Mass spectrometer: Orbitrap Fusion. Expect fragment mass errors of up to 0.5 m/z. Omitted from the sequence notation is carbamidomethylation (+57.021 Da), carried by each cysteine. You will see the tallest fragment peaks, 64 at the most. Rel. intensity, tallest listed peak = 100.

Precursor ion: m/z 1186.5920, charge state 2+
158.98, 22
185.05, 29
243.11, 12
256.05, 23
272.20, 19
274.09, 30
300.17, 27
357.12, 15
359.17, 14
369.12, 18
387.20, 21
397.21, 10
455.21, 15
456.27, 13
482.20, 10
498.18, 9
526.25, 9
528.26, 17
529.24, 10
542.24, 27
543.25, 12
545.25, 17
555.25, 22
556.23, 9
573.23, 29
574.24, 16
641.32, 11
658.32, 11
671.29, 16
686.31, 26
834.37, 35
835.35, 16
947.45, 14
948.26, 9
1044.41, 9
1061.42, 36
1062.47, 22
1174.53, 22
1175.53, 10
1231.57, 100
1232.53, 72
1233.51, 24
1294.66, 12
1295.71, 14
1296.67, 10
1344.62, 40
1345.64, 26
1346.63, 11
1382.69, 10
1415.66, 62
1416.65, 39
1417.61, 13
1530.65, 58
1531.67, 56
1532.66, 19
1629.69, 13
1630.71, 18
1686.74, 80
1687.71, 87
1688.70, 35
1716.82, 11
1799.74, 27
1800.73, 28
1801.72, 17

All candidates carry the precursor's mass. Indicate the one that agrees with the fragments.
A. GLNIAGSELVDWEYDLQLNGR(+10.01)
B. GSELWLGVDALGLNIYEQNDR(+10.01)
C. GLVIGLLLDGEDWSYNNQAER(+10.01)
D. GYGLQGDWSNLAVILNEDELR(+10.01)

B, GSELWLGVDALGLNIYEQNDR(+10.01).

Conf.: very strong
Interpreted peaks:
185.05 → y1
300.17 → y2
542.24 → y4
671.29 → y5
834.37 → y6
947.45 → y7
1061.42 → y8
1174.53 → y9
1231.57 → y10
1344.62 → y11
1415.66 → y12
1530.65 → y13
1629.69 → y14
1686.74 → y15
1799.74 → y16
274.09 → b3
387.20 → b4
573.23 → b5
686.31 → b6
397.21 → y3-17
1044.41 → y8-17
256.05 → b3-18
369.12 → b4-18
555.25 → b5-18
359.17 → a4
545.25 → a5
658.32 → a6
158.98 → imm W
543.25 → y4 M+1
556.23 → b5-18 M+1
835.35 → y6 M+1
948.26 → y7 M+1
1062.47 → y8 M+1
1175.53 → y9 M+1
1232.53 → y10 M+1
1345.64 → y11 M+1
1416.65 → y12 M+1
1531.67 → y13 M+1
1687.71 → y15 M+1
1800.73 → y16 M+1